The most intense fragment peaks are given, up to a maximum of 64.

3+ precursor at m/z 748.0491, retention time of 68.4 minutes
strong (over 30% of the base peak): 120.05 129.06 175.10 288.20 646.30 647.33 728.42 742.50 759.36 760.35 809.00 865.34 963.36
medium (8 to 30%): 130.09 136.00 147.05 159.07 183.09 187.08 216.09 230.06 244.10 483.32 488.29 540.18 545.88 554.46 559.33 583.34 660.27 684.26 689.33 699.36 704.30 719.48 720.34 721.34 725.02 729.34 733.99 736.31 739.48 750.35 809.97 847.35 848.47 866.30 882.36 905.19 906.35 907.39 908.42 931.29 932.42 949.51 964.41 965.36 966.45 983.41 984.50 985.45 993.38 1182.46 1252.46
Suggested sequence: EAFRVFDKDGNGFISAAELR
Chance of being right: 99%
Formula: C100H152N28O31
Calculated mass: 2241.1178 Da
Precursor error: +3.4 ppm
Intensity explained: 47%
Backbone bonds with an ion: 12 of 19
Source protein: EF-hand domain-containing protein (A0A913Y8W5)
Protein positions: 116-135
Precursor neutral mass: 2241.125 Da
Explained peaks: 175.10 y1+ | 288.20 y2+ | 488.29 y4+ | 559.33 y5+ | 646.30 y6+ | 759.36 y7+ | 906.35 y8+ | 963.36 y9+ | 689.33 y13++ | 750.35 b6+ | 865.34 b7+ | 993.38 b8+ | 583.34 b10++ | 742.50 b13++ | 183.09 b2-H2O+ | 847.35 b7-H2O+ | 120.05 imm. F | 647.33 y6+ 13C | 760.35 y7+ 13C | 866.30 b7+ 13C | 907.39 y8+ 13C | 964.41 y9+ 13C

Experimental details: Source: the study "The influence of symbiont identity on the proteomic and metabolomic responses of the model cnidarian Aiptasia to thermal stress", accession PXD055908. Species: Exaiptasia diaphana. Sample details: material: host tissue fraction (symbionts removed). Enzyme used for proteolysis: trypsin. Tandem mass spectra were obtained on Orbitrap Fusion Lumos by means of HCD fragmentation. Fragment m/z values are accurate only to about 0.5.